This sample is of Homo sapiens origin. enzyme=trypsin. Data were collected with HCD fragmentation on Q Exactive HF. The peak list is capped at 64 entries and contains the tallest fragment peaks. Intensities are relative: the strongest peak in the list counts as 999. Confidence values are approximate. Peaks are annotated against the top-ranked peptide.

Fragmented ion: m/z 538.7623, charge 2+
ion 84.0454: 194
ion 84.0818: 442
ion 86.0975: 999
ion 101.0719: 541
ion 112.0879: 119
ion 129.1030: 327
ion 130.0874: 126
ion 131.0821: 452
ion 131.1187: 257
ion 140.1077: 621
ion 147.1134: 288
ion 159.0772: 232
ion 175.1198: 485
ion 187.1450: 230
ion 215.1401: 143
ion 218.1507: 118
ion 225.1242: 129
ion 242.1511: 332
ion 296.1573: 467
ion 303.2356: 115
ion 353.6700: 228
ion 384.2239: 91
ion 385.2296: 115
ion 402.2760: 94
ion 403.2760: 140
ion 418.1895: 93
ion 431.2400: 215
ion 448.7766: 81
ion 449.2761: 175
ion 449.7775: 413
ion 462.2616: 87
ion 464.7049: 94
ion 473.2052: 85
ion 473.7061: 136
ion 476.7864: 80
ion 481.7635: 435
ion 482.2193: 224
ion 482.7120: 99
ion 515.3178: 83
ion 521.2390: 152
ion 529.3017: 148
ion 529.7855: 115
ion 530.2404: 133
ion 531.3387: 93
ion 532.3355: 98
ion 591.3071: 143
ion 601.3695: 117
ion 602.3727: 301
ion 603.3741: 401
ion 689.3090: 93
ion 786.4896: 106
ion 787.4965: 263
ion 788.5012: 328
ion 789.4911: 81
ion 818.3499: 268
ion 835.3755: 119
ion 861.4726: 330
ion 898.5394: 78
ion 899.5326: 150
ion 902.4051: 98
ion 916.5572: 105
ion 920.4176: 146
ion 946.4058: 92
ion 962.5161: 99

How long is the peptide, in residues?
Peptide length = 8 residues.

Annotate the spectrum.
175.1198 y1 | 462.2616 y3 | 591.3071 y4 | 296.1573 y4(2+) | 353.6700 y5(2+) | 835.3755 y6 | 418.1895 y6(2+) | 482.2193 y7(2+) | 242.1511 b2 | 902.4051 b7 | 689.3090 y5-NH3 | 818.3499 y6-NH3 | 946.4058 y7-NH3 | 473.7061 y7-NH3(2+) | 225.1242 b2-NH3 | 84.0454 E-H2O immonium | 86.0975 L/I immonium | 101.0719 Q immonium | 112.0879 R-NH3 immonium

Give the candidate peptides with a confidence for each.
LQEDEMRR (confident)

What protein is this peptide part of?
UBX domain-containing protein 1 (UBXN1, Q04323), residues 138 to 145.

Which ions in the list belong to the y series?
y1, y3, y4, y5, y6 and y7.